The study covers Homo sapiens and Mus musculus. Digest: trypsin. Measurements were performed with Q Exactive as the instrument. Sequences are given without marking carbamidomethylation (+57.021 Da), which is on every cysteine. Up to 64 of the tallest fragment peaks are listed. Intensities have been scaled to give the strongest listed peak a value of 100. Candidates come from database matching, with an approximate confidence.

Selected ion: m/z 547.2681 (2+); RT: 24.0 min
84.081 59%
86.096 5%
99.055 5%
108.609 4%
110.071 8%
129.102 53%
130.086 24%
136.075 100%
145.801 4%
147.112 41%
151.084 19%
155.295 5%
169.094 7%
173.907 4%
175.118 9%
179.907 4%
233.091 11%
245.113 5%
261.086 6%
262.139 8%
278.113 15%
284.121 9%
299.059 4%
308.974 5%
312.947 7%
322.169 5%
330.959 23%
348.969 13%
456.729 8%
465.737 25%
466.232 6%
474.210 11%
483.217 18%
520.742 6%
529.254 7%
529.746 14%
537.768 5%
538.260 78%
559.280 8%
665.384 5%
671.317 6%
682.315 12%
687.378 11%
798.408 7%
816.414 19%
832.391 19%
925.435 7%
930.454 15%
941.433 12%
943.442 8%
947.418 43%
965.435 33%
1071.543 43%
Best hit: YNEKFKDK with a sodium ion in place of a proton (+21.982 Da) (unlocalised)
Assignment confidence: 90%
Measured neutral mass: 1092.522 Da
Peak identities: 84.081 Imm-K-NH3 | 129.102 y1-H2O | 130.086 y1-NH3 | 136.075 Imm-Y | 147.112 y1 | 261.086 b2-NH3 | 278.113 b2 | 284.121 y2 | 456.729 y7-H2O(2+) | 465.737 y7(2+) | 474.210 b7(2+) | 538.260 prec-H2O(2+) | 559.280 y4 | 682.315 b5 | 687.378 y5 | 798.408 y6-H2O | 816.414 y6 | 930.454 y7 | 947.418 b7